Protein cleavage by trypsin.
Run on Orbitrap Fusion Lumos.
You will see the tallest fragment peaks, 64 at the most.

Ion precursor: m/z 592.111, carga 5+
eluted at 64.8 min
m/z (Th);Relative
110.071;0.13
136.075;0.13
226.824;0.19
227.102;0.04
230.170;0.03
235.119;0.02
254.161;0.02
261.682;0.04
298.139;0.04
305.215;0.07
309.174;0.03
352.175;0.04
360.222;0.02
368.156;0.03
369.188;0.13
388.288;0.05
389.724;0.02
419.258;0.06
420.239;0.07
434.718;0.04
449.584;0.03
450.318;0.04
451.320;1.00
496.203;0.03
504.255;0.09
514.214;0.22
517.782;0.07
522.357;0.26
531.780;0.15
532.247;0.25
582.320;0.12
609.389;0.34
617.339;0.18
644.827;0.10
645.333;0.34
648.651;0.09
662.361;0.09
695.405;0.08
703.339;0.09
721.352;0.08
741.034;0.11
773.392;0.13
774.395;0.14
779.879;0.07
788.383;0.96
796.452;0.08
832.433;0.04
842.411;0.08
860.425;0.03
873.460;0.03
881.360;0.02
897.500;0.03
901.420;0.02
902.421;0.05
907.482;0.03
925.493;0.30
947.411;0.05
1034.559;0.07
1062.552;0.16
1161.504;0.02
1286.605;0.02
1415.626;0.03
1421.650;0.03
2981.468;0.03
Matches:
#1 [TMTpro]-NYLTEHPEATDPRDYLQSAK[TMTpro] (99%)
Modified residues: a TMTpro tag on the N-terminus and a TMTpro tag on K20
Explained intensity: 74%
Precursor neutral mass: 2955.519 Da
Annotated peaks: 110.071 immonium H, 136.075 immonium Y, 227.102 internal-PE, 235.119 internal-HP, 254.161 internal-PR, 261.682 y2(2+), 298.139 internal-PEA, 305.215 tag ion, 360.222 y4-H2O(2+), 368.156 internal-TEH, 369.188 internal-DPR, 419.258 b1, 451.320 y1, 514.214 internal-PEATD, 522.357 y2, 531.780 b6(2+), 532.247 internal-PRDY, 582.320 b2, 609.389 y3, 644.827 b8(2+), 645.333 internal-PRDYL, 648.651 b14(3+), 695.405 b3, 773.392 internal-PRDYLQ, 788.383 b11(2+), 796.452 b4, 897.500 a5, 907.482 b5-H2O, 925.493 b5, 1034.559 a6, 1062.552 b6